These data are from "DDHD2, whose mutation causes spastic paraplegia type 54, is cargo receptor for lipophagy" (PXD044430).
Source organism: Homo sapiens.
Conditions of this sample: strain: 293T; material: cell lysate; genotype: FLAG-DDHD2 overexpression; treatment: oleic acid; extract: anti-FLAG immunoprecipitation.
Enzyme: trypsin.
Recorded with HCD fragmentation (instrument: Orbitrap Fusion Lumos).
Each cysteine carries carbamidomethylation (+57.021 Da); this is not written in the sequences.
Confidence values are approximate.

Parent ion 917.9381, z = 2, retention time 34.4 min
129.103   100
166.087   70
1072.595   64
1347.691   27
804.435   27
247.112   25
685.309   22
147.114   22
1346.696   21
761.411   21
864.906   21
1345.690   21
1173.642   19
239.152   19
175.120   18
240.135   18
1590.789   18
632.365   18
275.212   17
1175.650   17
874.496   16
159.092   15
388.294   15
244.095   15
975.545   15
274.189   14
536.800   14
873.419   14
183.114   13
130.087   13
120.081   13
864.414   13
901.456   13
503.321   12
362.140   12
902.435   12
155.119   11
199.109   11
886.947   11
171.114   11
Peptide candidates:
- VM(ox)DQGDTPTLEEDLKK | probable, 90%
Theoretical neutral mass: 1833.8666 Da | Error: -2.7 ppm | Share of listed intensity explained: 58% | Observed mass: 1833.862 Da | Peptide ends: one end was not made by the enzyme | Order not shown by the fragments: V1-M2, G5-D6
Explained peaks: 129.103 [y1-H2O]; 1072.595 [y9]; 1347.691 [y12 2nd isotope]; 247.112 [b2]; 685.309 [internal PTLEED]; 147.114 [y1]; 1346.696 [y12 isotope]; 761.411 [y6]; 1345.690 [y12]; 1173.642 [y10]; 632.365 [y5]; 275.212 [y2]; 874.496 [y7]; 388.294 [y3]; 975.545 [y8]; 536.800 [y9²⁺]; 183.114 [b2-CH4SO]; 130.087 [y1-NH3]; 503.321 [y4]; 362.140 [b3]